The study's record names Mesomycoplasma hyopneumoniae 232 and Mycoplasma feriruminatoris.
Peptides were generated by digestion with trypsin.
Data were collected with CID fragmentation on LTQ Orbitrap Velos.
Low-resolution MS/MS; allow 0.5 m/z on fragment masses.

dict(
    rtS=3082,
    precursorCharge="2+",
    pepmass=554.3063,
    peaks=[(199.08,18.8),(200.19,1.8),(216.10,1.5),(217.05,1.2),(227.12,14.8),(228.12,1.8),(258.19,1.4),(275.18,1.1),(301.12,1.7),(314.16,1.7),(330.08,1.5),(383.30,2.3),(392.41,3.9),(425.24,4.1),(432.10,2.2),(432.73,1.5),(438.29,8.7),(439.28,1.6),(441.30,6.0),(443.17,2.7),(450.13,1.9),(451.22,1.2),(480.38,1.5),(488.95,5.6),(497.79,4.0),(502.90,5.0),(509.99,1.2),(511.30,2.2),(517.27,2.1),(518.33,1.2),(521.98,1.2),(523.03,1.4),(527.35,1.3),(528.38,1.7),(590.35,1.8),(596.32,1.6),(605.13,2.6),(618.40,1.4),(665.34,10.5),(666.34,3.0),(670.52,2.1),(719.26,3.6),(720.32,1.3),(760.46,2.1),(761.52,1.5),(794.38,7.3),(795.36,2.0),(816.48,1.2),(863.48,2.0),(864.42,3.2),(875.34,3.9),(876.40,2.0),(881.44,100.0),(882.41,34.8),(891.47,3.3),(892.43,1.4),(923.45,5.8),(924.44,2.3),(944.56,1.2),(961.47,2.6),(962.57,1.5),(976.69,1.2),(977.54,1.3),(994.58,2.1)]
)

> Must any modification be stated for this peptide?
No, none.

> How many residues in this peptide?
A total of 9 residues.

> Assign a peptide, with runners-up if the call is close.
LISELNYQK, probability 0.99

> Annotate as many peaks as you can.
y7 at 881.44 | y7 M+1 at 882.41 | a2 at 199.08 | b2 at 227.12 | y5 at 665.34 | y3 at 438.29 | y6 at 794.38 | y7++ at 441.30 | b4-H2O at 425.24 | y8++ at 497.79 | y7-NH3 at 864.42 | y5 M+1 at 666.34 | b4 at 443.17 | b8 at 961.47 | y8 at 994.58 | y6 M+1 at 795.36 | y7-H2O at 863.48 | y3 M+1 at 439.28 | b8 M+1 at 962.57

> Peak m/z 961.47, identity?
m/z 961.47 is identified as b8, representing the first 8 residues (LISELNYQ), charge 1+.

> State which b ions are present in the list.
b2, b4 and b8.